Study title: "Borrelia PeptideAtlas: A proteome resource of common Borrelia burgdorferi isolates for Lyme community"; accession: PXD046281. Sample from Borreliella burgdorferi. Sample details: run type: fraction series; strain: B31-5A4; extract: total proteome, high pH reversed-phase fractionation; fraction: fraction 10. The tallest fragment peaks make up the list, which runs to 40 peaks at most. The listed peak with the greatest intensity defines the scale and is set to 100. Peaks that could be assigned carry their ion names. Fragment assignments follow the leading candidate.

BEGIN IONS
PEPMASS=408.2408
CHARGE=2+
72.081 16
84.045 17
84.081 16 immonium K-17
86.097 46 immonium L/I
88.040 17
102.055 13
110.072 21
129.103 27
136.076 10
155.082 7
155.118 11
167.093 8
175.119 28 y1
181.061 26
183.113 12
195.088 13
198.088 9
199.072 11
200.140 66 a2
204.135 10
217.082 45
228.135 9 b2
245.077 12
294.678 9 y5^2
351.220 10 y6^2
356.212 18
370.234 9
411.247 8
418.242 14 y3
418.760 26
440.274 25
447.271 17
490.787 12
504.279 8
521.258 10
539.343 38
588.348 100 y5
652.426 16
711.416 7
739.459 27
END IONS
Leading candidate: NLGIKN(+0.98)R, firm
Modified residues: deamidation on N6
Elemental formula: C34H62N12O11
Calculated monoisotopic mass: 814.4661 Da
Measured neutral mass: 814.467 Da
Residues whose order the peaks leave open: G3-I4, K5-N6